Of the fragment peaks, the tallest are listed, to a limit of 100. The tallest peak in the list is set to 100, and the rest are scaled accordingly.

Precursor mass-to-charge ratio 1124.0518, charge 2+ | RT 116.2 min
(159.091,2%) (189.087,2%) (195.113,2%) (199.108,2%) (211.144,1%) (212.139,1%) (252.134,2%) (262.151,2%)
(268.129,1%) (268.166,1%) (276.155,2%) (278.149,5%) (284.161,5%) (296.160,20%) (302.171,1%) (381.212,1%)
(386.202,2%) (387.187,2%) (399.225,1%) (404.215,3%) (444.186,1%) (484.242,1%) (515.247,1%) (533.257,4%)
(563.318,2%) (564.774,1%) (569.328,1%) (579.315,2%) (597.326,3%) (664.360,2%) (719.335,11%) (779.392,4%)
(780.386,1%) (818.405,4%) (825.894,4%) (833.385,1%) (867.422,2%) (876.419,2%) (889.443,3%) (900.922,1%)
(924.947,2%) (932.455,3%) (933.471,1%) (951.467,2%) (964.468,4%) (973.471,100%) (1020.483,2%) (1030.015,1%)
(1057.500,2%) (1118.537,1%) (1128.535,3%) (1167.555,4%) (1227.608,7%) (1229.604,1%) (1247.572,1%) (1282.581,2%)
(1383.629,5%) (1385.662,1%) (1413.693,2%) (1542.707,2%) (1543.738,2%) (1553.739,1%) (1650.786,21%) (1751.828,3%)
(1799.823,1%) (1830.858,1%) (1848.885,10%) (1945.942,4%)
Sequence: TSLPPTPGITDFMAVWEQEK - 99%
Modified residues: none
Elemental formula: C102H155N23O32S
Mass error: -1.7 ppm
Matched intensity: 85%
Observed mass: 2246.089 Da
Order not shown by the fragments: T1-S2, G8-I9, E19-K20
Fragment annotation:
| m/z | ion |
|---|---|
| 159.091 | imm(W) |
| 189.087 | b2 |
| 195.113 | internal PP |
| 199.108 | internal PT |
| 211.144 | internal LP |
| 268.166 | internal PGI |
| 276.155 | y2 |
| 278.149 | internal PPT-18 |
| 284.161 | b3-18 |
| 296.160 | internal PPT |
| 302.171 | b3 |
| 381.212 | b4-18 |
| 386.202 | y3-18 |
| 387.187 | y3-17 |
| 399.225 | b4 |
| 404.215 | y3 |
| 444.186 | internal WEQ |
| 484.242 | internal PGITD |
| 515.247 | y4-18 |
| 533.257 | y4 |
| 563.318 | internal PPTPGI |
| 569.328 | a6 |
| 579.315 | b6-18 |
| 597.326 | b6 |
| 719.335 | y5 |
| 818.405 | y6 |
| 825.894 | y14^2+ |
| 867.422 | y15-18^2+ |
| 876.419 | y15^2+ |
| 889.443 | y7 |
| 924.947 | y16^2+ |
| 964.468 | y17-18^2+ |
| 973.471 | y17^2+ |
| 1020.483 | y8 |
| 1030.015 | y18^2+ |
| 1167.555 | y9 |
| 1282.581 | y10 |
| 1383.629 | y11 |
| 1553.739 | y13 |
| 1650.786 | y14 |
| 1751.828 | y15 |
| 1830.858 | y16-18 |
| 1848.885 | y16 |
| 1945.942 | y17 |

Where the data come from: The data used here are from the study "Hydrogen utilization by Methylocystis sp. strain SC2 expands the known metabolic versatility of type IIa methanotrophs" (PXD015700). This sample is of Methylocystis hydrogenophila origin. Conditions of this sample: strain: SC2; material: cells. Digest: trypsin. Instrument of acquisition: Q Exactive.